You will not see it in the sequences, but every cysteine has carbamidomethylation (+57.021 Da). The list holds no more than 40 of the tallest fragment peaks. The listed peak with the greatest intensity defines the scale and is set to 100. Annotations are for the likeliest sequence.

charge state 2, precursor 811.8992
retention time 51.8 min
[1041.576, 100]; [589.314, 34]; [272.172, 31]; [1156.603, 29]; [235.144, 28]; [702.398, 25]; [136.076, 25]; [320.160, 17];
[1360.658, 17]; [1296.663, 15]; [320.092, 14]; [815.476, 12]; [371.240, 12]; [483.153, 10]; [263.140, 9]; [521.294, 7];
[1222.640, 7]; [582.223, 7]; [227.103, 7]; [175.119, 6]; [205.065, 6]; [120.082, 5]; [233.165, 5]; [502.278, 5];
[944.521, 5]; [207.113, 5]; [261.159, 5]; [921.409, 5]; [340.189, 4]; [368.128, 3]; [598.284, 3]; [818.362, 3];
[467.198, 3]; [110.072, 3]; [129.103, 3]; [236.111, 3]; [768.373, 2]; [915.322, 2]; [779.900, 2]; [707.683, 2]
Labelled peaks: y9 (1041.576), y5 (589.314), y2 (272.172), y10 (1156.603), a2 (235.144), y6 (702.398), Y immonium (136.076), b3 (320.160), y12 (1360.658), y12-CH4SO (1296.663), int. GM(+15.99)D (320.092), y7 (815.476), y3 (371.240), int. YGM(+15.99)D (483.153), b2 (263.140), y9²⁺ (521.294), b5 (582.223), int. PE (227.103), y1 (175.119), int. GM(+15.99) (205.065), y4 (502.278), y8 (944.521), b8 (921.409), int. PEL (340.189), int. YGM(+15.99) (368.128), b4 (467.198), precursor-CH4SO²⁺ (779.900)
Plausible peptides:
#1 VYGM(+15.99)DPELLSMVPR (confidence 99%)
Formula: C71H115N17O22S2 | Theoretical neutral mass: 1621.7844 Da | Precursor mass error: -0.3 ppm | Intensity explained: 90% | Cleavages seen: 12 of 13 | Source protein: Ubiquitin carboxyl-terminal hydrolase isozyme L3 (UCHL3, P15374) | Neutral mass: 1621.784 Da | Order taken from the database: V1-Y2

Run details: Sample species: Homo sapiens. How were the ions fragmented? By HCD.